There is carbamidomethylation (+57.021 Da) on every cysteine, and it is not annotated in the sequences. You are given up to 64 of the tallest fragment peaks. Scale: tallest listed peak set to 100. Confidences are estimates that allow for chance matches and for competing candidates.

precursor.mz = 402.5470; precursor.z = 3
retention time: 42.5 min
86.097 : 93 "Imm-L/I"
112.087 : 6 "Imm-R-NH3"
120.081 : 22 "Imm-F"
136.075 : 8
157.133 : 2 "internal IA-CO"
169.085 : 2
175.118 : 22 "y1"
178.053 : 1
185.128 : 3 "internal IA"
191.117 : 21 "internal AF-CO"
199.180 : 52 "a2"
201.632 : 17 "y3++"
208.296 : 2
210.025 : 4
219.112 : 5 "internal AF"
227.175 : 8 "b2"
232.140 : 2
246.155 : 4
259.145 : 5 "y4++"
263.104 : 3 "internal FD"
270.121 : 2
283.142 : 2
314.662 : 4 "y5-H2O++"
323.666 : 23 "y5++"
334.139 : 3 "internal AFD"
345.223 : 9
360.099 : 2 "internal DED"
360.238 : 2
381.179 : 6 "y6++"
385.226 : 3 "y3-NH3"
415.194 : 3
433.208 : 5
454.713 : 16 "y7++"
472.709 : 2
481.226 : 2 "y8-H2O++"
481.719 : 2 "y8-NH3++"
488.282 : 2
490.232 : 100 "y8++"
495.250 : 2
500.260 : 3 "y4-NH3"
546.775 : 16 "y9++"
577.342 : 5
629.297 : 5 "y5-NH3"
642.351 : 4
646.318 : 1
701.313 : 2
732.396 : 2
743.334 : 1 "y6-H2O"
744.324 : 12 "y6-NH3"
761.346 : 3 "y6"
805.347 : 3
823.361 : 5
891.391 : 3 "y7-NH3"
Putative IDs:
- LIAFDEDARR (0.99)
Calculated mass: 1204.6200 Da
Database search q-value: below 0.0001
Source protein: Chaperonin GroEL (groEL, A0A9R0UDX7)
Location: 4-13
Protein's organism: Amycolatopsis mediterranei
Precursor neutral mass: 1204.619 Da
Stretches of unproven order: A8-R9

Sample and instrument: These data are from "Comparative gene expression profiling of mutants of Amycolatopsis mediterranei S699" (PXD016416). The origin of the sample is Amycolatopsis mediterranei S699. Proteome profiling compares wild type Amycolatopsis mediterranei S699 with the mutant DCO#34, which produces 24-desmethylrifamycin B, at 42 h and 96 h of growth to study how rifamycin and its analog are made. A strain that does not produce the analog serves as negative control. Recorded for this sample: material: cells. Enzyme: trypsin. Data acquired on Q Exactive.